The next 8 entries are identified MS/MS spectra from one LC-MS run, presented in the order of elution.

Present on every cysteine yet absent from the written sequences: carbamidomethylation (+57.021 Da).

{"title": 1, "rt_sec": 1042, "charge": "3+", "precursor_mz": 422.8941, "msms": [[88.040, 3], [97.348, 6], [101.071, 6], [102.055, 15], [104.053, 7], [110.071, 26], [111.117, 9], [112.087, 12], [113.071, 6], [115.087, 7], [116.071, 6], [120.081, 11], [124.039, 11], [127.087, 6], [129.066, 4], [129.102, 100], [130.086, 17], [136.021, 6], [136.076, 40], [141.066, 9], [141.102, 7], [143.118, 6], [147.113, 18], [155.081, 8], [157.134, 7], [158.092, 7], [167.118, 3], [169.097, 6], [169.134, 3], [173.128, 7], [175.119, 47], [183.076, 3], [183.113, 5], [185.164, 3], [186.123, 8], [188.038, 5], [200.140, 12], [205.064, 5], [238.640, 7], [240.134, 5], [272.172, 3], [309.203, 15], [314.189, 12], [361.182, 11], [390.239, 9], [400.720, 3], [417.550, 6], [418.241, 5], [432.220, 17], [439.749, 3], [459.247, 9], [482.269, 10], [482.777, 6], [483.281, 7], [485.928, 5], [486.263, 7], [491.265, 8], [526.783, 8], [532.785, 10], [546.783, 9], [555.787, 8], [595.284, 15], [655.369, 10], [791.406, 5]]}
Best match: YRRPVYAGER - 99%
Fragment ions:
| m/z | ion |
|---|---|
| 102.055 | immonium E |
| 112.087 | immonium R-NH3 |
| 136.076 | immonium Y |
| 158.092 | y1-NH3 |
| 175.119 | y1 |
| 238.640 | b3 2+ |
| 361.182 | y3 |
| 432.220 | y4 |
| 459.247 | b3-NH3 |
| 546.783 | b9 2+ |
| 595.284 | y5 |
| 655.369 | b5-NH3 |
| 791.406 | y7 |

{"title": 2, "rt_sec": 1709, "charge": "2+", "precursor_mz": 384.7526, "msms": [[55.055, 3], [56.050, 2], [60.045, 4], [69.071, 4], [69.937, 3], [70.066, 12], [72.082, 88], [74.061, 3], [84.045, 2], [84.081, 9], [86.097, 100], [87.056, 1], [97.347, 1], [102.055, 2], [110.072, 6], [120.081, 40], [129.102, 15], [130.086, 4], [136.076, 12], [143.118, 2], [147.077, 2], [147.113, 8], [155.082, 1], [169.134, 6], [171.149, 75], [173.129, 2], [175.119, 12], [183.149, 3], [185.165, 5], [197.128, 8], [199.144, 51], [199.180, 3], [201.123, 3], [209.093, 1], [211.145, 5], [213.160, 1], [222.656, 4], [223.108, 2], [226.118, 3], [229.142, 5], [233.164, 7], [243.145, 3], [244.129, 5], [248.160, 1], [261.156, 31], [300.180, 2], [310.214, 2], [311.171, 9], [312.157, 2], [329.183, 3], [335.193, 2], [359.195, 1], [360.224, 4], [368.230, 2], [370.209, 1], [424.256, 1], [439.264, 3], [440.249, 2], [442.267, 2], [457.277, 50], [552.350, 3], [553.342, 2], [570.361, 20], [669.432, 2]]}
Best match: VVIPVNK - 99%
Fragment ions:
| m/z | ion |
|---|---|
| 70.066 | immonium P |
| 72.082 | immonium V |
| 84.081 | immonium K-NH3 |
| 86.097 | immonium L/I |
| 87.056 | immonium N |
| 129.102 | y1-H2O |
| 130.086 | y1-NH3 |
| 147.113 | y1 |
| 169.134 | internal-PV-CO |
| 171.149 | a2 |
| 183.149 | internal-IP-CO |
| 185.165 | internal-VI-CO |
| 197.128 | internal-PV |
| 199.144 | b2 |
| 211.145 | internal-IP |
| 213.160 | internal-VI |
| 229.142 | y4 2+ |
| 243.145 | y2-H2O |
| 244.129 | y2-NH3 |
| 261.156 | y2 |
| 310.214 | internal-VIP |
| 311.171 | internal-PVN |
| 360.224 | y3 |
| 424.256 | internal-IPVN |
| 439.264 | y4-H2O |
| 440.249 | y4-NH3 |
| 457.277 | y4 |
| 570.361 | y5 |
| 669.432 | y6 |

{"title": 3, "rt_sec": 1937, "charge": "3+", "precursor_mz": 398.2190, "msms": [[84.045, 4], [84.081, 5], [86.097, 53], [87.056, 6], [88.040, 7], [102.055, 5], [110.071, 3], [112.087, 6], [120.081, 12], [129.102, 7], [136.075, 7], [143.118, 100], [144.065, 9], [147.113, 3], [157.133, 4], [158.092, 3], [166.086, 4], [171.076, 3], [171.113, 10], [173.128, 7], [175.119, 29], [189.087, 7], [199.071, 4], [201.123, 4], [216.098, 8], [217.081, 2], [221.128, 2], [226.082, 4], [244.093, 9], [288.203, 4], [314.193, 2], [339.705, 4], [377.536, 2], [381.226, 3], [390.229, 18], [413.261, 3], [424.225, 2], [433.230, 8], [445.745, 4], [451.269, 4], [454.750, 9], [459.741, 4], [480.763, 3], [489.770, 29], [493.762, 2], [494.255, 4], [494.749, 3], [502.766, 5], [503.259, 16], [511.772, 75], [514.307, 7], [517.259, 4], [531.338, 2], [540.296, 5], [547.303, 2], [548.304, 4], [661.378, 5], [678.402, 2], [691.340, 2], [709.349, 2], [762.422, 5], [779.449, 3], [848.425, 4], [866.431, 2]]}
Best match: GINETFTVRR - 99%
Fragment ions:
| m/z | ion |
|---|---|
| 84.045 | immonium E-H2O |
| 86.097 | immonium L/I |
| 87.056 | immonium N |
| 102.055 | immonium E |
| 112.087 | immonium R-NH3 |
| 120.081 | immonium F |
| 143.118 | a2 |
| 158.092 | y1-NH3 |
| 171.113 | b2 |
| 173.128 | internal-TV-CO |
| 175.119 | y1 |
| 201.123 | internal-TV |
| 216.098 | internal-NE-CO |
| 226.082 | internal-NE-H2O |
| 244.093 | internal-NE |
| 314.193 | y2-NH3 |
| 339.705 | y5 2+ |
| 381.226 | y6-H2O 2+ |
| 390.229 | y6 2+ |
| 413.261 | y3-NH3 |
| 445.745 | y7-H2O 2+ |
| 454.750 | y7 2+ |
| 502.766 | y8-H2O 2+ |
| 503.259 | y8-NH3 2+ |
| 511.772 | y8 2+ |
| 514.307 | y4-NH3 |
| 531.338 | y4 |
| 661.378 | y5-NH3 |
| 678.402 | y5 |
| 762.422 | y6-NH3 |
| 779.449 | y6 |

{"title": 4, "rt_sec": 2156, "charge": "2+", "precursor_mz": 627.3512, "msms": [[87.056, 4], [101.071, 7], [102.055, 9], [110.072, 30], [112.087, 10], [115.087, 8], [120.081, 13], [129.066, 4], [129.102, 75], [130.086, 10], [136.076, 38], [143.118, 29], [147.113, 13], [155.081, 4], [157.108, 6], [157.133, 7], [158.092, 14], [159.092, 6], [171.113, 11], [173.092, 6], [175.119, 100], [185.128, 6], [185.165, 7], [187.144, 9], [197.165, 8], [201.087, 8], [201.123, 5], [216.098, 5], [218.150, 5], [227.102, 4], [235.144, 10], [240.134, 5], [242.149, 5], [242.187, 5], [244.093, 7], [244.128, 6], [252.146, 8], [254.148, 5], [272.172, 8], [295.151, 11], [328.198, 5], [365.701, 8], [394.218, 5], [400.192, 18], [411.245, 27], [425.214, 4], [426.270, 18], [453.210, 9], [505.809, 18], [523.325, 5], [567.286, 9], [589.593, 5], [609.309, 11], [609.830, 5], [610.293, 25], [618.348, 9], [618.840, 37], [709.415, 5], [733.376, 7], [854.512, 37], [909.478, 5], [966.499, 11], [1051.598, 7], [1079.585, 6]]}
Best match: NERPEVLAGIR - 99%
Fragment ions:
| m/z | ion |
|---|---|
| 87.056 | a1 |
| 102.055 | immonium E |
| 112.087 | immonium R-NH3 |
| 157.108 | y1-H2O |
| 158.092 | y1-NH3 |
| 175.119 | y1 |
| 216.098 | a2 |
| 242.149 | internal-LAG |
| 244.093 | b2 |
| 328.198 | y3-NH3 |
| 400.192 | b3 |
| 505.809 | y9 2+ |
| 618.348 | precursor-H2O 2+ |
| 618.840 | precursor-NH3 2+ |
| 854.512 | y8 |
| 909.478 | b8 |
| 966.499 | b9 |
| 1079.585 | b10 |

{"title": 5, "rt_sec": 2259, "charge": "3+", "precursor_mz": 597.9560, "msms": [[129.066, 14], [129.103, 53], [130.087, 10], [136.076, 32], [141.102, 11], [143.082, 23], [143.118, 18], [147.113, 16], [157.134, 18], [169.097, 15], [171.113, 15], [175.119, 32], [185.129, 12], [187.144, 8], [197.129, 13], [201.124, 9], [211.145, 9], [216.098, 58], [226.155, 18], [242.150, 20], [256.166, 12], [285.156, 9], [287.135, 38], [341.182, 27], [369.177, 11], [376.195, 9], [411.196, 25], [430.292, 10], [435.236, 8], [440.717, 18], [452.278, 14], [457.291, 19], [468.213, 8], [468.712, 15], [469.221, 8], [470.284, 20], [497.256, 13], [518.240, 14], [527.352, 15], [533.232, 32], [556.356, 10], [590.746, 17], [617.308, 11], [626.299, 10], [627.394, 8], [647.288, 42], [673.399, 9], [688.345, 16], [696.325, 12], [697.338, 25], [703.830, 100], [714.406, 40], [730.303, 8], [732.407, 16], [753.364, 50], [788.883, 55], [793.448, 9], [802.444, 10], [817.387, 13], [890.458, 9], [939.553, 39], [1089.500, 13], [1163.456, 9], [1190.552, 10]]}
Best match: TNAVIIDEDRCIGCR - 99%
Fragment ions:
| m/z | ion |
|---|---|
| 175.119 | y1 |
| 216.098 | b2 |
| 285.156 | internal-NAV |
| 287.135 | b3 |
| 369.177 | b4-NH3 |
| 411.196 | y6 2+ |
| 468.712 | y7 2+ |
| 533.232 | y8 2+ |
| 590.746 | y9 2+ |
| 647.288 | y10 2+ |
| 703.830 | y11 2+ |
| 753.364 | y12 2+ |
| 788.883 | y13 2+ |
| 1163.456 | y9-NH3 |

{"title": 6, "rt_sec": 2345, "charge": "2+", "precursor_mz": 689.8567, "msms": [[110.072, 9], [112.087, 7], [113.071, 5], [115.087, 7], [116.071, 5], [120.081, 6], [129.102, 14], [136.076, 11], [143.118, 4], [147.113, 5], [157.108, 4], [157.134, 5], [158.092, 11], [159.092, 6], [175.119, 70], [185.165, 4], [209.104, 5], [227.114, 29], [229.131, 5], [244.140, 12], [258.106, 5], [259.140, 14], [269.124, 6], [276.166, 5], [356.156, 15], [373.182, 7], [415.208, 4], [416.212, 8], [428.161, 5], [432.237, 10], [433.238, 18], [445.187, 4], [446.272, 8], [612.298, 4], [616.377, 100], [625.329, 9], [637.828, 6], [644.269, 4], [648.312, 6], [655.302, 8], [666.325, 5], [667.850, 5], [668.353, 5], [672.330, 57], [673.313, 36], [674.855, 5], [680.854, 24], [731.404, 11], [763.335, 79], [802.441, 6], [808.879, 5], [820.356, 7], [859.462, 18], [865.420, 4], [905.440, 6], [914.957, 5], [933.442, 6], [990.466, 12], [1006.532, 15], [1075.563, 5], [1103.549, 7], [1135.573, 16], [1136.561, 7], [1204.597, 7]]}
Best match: SREFGADGIGLTR - 99%
Fragment ions:
| m/z | ion |
|---|---|
| 112.087 | immonium R-NH3 |
| 120.081 | immonium F |
| 157.108 | y1-H2O |
| 158.092 | y1-NH3 |
| 175.119 | y1 |
| 227.114 | b2-NH3 |
| 244.140 | b2 |
| 259.140 | y2-NH3 |
| 276.166 | y2 |
| 356.156 | b3-NH3 |
| 373.182 | b3 |
| 446.272 | y4 |
| 616.377 | y6 |
| 637.828 | y12-NH3 2+ |
| 648.312 | b6 |
| 680.854 | precursor-H2O 2+ |
| 731.404 | y7 |
| 763.335 | b7 |
| 802.441 | y8 |
| 820.356 | b8 |
| 859.462 | y9 |
| 933.442 | b9 |
| 990.466 | b10 |
| 1006.532 | y10 |
| 1103.549 | b11 |
| 1135.573 | y11 |
| 1204.597 | b12 |

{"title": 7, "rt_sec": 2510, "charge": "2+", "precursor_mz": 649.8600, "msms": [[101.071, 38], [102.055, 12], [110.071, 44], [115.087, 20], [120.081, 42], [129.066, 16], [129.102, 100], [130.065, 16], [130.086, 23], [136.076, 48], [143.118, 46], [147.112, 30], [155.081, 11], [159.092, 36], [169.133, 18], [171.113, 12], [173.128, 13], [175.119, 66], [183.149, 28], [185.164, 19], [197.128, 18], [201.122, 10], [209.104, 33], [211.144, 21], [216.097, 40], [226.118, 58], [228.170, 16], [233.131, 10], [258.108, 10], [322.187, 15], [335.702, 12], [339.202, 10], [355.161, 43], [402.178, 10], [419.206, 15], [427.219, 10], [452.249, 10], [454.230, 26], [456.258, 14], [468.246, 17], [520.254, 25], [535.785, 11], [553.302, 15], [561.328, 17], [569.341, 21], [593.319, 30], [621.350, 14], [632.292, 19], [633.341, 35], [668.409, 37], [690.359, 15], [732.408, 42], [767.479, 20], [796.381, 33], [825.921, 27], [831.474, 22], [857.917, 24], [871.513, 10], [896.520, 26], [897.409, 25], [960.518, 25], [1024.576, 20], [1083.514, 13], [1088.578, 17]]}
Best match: LPQEVVITPM(+15.99)R - 99%
Fragment ions:
| m/z | ion |
|---|---|
| 101.071 | immonium Q |
| 102.055 | immonium E |
| 175.119 | y1 |
| 183.149 | a2 |
| 211.144 | b2 |
| 339.202 | b3 |
| 355.161 | internal-PQE |
| 402.178 | y3-NH3 |
| 419.206 | y3 |
| 454.230 | internal-PQEV |
| 456.258 | y4-CH4SO |
| 468.246 | b4 |
| 520.254 | y4 |
| 535.785 | y9-H2O 2+ |
| 569.341 | y5-CH4SO |
| 593.319 | y10 2+ |
| 633.341 | y5 |
| 668.409 | y6-CH4SO |
| 732.408 | y6 |
| 767.479 | y7-CH4SO |
| 831.474 | y7 |
| 896.520 | y8-CH4SO |
| 960.518 | y8 |
| 1024.576 | y9-CH4SO |
| 1088.578 | y9 |

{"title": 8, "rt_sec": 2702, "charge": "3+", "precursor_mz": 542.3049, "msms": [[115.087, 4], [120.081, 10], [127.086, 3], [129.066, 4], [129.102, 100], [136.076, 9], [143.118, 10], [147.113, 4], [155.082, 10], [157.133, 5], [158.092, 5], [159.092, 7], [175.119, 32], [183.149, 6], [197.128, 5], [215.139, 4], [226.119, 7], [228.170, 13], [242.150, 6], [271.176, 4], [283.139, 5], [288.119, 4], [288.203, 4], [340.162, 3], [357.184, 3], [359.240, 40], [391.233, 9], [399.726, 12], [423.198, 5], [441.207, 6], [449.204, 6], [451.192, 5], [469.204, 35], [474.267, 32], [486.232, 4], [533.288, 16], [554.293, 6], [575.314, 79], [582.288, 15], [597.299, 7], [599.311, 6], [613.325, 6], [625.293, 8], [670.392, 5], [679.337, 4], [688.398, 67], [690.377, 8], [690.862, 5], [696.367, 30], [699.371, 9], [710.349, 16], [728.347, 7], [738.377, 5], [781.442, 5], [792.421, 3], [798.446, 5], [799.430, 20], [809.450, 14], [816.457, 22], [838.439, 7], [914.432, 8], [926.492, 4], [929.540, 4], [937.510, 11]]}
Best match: VKPGAGGEIQLTDALR - 98%
Fragment ions:
| m/z | ion |
|---|---|
| 127.086 | internal-PG-CO |
| 129.066 | internal-GA |
| 155.082 | internal-PG |
| 158.092 | y1-NH3 |
| 175.119 | y1 |
| 197.128 | internal-LT-H2O |
| 215.139 | internal-LT |
| 226.119 | internal-PGA |
| 228.170 | b2 |
| 242.150 | internal-IQ |
| 271.176 | y2-NH3 |
| 283.139 | internal-PGAG |
| 288.119 | internal-TDA |
| 288.203 | y2 |
| 340.162 | internal-PGAGG |
| 359.240 | y3 |
| 399.726 | y7-H2O 2+ |
| 469.204 | internal-PGAGGE |
| 474.267 | y4 |
| 575.314 | y5 |
| 613.325 | y12-H2O 2+ |
| 670.392 | y6-H2O |
| 679.337 | b8-NH3 |
| 688.398 | y6 |
| 690.862 | y14-NH3 2+ |
| 696.367 | b8 |
| 699.371 | y14 2+ |
| 792.421 | b9-NH3 |
| 798.446 | y7-H2O |
| 799.430 | y7-NH3 |
| 809.450 | b9 |
| 816.457 | y7 |
| 929.540 | y8 |
| 937.510 | b10 |

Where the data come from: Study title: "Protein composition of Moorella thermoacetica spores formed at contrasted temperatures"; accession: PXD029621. The sample comes from Moorella thermoacetica ATCC 39073. Experimental condition: strain: ATCC 39073; material: spores; treatment: sporulation at 55 °C; medium: meat liver agar; extract: total spore protein extract. The digest was prepared with trypsin. How were the spectra acquired? On Exactive Plus, using HCD.